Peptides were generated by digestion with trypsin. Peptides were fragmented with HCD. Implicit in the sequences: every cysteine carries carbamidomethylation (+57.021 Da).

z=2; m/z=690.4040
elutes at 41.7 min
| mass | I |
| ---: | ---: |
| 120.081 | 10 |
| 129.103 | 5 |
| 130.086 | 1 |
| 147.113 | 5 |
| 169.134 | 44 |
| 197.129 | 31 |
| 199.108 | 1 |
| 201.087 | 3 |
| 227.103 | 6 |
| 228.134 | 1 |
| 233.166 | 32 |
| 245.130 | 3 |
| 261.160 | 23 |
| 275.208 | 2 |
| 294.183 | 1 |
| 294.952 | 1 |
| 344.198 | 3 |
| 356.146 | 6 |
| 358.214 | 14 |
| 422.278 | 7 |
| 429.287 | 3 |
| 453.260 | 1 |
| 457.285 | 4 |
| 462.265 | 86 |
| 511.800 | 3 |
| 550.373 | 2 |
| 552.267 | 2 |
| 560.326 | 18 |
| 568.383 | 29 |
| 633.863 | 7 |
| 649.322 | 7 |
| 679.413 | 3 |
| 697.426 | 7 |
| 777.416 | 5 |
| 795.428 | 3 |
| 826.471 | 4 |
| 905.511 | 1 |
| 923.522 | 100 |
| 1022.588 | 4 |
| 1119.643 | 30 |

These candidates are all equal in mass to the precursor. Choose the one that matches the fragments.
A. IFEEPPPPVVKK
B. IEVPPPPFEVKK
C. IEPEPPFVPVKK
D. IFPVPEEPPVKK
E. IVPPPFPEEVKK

Answer: D
Count the b and y ions that match: 6 for A, 3 for B, 3 for C, 15 for D and 3 for E.

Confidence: 0.99
Ion assignments:
120.081 → immonium F
129.103 → y1-H2O
130.086 → y1-NH3
147.113 → y1
169.134 → int PV-CO
197.129 → int PV
199.108 → int PE-CO
227.103 → int PE
233.166 → a2
245.130 → int FP
261.160 → b2
275.208 → y2
294.183 → int PVP
344.198 → int FPV
356.146 → int PEE
358.214 → b3
422.278 → int PPVK
429.287 → a4
453.260 → y8-H2O²⁺
457.285 → b4
462.265 → y8²⁺
511.800 → y9²⁺
552.267 → int PVPEE
560.326 → y10²⁺
568.383 → y5
633.863 → y11²⁺
649.322 → int PVPEEP
679.413 → y6-H2O
697.426 → y6
826.471 → y7
905.511 → y8-H2O
923.522 → y8
1022.588 → y9
1119.643 → y10